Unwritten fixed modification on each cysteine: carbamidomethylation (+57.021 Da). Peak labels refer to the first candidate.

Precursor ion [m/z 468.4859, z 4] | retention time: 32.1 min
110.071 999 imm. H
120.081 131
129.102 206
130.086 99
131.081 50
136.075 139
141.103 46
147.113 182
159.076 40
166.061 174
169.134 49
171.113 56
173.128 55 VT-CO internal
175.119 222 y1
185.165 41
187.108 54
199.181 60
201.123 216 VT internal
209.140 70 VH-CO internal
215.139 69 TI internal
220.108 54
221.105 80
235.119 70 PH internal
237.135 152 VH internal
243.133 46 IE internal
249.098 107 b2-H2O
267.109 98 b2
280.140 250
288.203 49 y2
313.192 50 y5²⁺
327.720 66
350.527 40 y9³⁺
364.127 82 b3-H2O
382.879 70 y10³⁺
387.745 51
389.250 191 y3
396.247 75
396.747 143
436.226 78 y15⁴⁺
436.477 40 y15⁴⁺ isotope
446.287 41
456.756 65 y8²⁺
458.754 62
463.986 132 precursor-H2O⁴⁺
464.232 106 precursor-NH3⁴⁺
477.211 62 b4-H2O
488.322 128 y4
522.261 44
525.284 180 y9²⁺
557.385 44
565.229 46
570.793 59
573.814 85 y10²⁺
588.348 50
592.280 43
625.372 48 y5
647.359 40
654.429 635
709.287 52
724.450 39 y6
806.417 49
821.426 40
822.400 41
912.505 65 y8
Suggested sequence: EHDIETPHGMVHVTIR
Match confidence: 0.99
Modifications: none
Mass error: -0.6 ppm
Share of listed intensity explained: 52%
Bonds covered: 11 of 15
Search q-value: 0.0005
From protein: Protein NDRG3 (Ndrg3, Q9QYF9)
Residues: 32-47
Cleavage: one end was not made by the enzyme
Residues whose order the peaks leave open: D3-T6, G9-M10

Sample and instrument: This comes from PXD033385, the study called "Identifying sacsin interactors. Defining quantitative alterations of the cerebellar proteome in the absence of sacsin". The study's record names Homo sapiens and Mus musculus. Sample details: strain: C57BL/6; material: cerebellum; genotype: wild type; extract: whole tissue lysate (8 M urea); method: Orbitrap Exploris 480. Digested with trypsin. Tandem mass spectra were obtained by HCD.